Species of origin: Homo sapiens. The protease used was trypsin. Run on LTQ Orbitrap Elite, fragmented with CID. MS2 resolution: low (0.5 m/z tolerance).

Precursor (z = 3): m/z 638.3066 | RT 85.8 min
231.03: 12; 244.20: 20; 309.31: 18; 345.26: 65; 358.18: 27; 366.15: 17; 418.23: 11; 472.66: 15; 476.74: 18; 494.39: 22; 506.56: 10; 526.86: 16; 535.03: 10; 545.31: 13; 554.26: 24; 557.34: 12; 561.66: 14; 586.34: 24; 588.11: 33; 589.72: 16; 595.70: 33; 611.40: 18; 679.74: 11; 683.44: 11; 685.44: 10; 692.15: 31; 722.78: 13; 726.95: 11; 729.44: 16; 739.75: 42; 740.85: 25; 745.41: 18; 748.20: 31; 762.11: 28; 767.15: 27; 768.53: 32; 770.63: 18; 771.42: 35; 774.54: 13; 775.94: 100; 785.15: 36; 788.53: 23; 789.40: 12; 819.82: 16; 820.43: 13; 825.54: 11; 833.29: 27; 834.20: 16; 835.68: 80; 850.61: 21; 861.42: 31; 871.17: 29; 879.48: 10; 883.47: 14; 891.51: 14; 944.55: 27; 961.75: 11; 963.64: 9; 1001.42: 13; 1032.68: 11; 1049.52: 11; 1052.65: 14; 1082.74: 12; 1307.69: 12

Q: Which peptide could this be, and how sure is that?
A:
  TEEVEC(cam)LTYGWSLTPK (confidence 0.99)

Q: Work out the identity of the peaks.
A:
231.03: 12 b2+; 244.20: 20 y2+; 309.31: 18 none; 345.26: 65 y3+; 358.18: 27 none; 366.15: 17 none; 418.23: 11 none; 472.66: 15 none; 476.74: 18 y8++; 494.39: 22 none; 506.56: 10 none; 526.86: 16 y9++; 535.03: 10 none; 545.31: 13 y5+; 554.26: 24 b9-H2O++; 557.34: 12 none; 561.66: 14 none; 586.34: 24 none; 588.11: 33 none; 589.72: 16 none; 595.70: 33 none; 611.40: 18 none; 679.74: 11 none; 683.44: 11 none; 685.44: 10 none; 692.15: 31 none; 722.78: 13 none; 726.95: 11 none; 729.44: 16 none; 739.75: 42 none; 740.85: 25 none; 745.41: 18 none; 748.20: 31 b6+; 762.11: 28 none; 767.15: 27 none; 768.53: 32 y13-H2O++; 770.63: 18 none; 771.42: 35 y7-NH3+; 774.54: 13 none; 775.94: 100 b13-H2O++; 785.15: 36 b13++; 788.53: 23 y7+; 789.40: 12 y7+ isotope; 819.82: 16 none; 820.43: 13 none; 825.54: 11 none; 833.29: 27 none; 834.20: 16 none; 835.68: 80 b14++; 850.61: 21 none; 861.42: 31 b7+; 871.17: 29 none; 879.48: 10 none; 883.47: 14 none; 891.51: 14 none; 944.55: 27 none; 961.75: 11 none; 963.64: 9 none; 1001.42: 13 none; 1032.68: 11 none; 1049.52: 11 none; 1052.65: 14 y9+; 1082.74: 12 none; 1307.69: 12 y11-H2O+

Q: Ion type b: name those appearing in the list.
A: b2, b6, b7, b13 and b14.

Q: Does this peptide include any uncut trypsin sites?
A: Zero missed sites.